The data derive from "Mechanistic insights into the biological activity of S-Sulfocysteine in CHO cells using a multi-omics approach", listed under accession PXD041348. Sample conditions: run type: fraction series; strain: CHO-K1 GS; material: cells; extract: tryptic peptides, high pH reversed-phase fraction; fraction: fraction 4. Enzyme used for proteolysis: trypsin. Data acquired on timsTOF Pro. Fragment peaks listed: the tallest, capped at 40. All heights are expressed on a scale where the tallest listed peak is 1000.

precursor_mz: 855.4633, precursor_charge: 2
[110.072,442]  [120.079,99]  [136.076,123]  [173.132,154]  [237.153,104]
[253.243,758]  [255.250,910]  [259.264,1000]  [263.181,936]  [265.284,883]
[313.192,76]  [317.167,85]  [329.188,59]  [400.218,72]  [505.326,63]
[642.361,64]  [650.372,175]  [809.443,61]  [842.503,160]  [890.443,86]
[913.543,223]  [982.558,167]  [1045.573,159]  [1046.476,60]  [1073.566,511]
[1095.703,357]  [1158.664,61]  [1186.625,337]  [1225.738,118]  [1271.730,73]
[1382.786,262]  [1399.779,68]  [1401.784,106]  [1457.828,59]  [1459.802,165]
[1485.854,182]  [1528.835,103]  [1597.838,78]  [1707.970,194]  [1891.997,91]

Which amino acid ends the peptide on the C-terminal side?
Tyrosine, Y.

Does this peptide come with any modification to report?
Yes. On the peptide: a TMTpro tag on the N-terminus and carbamidomethylation on C7.

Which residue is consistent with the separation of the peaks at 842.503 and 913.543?
Gap 71.040: alanine (A), residue mass 71.037.

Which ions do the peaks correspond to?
{"b7": 1073.57, "Imm-H": 110.07, "b10-H2O": 1382.79, "b6": 913.54, "b9++": 650.37, "b5": 842.50, "a7": 1045.57, "Imm-Y": 136.08, "b11": 1528.84, "b2": 505.33}

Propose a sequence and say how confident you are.
(tmtpro)-TVHSLAC(cam)LLTQY 99%